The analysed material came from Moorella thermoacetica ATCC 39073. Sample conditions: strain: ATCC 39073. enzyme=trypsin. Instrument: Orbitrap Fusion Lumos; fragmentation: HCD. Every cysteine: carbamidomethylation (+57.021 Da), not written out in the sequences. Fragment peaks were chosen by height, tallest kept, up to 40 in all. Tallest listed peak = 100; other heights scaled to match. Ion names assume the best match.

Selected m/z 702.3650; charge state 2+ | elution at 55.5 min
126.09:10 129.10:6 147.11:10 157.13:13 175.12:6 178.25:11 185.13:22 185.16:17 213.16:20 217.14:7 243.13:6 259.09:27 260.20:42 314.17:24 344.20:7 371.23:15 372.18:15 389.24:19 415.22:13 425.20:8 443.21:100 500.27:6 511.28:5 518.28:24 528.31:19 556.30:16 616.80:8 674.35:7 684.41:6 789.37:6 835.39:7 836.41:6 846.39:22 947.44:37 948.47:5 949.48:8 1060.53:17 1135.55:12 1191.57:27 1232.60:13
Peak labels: {"y1": 175.12, "a2": 185.16, "b2": 213.16, "b3": 344.20, "y6": 674.35, "y7": 789.37, "y8": 846.39, "y9": 947.44, "y10": 1060.53, "y11": 1191.57}
Best match: IVMLTGDEEAVAR - 0.99
Modified residues: none
Chemical formula: C59H102N16O21S
Calculated monoisotopic mass: 1402.7126 Da
Intensity explained: 26%
Cleavages seen: 7 of 12
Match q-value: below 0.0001
Observed mass: 1402.715 Da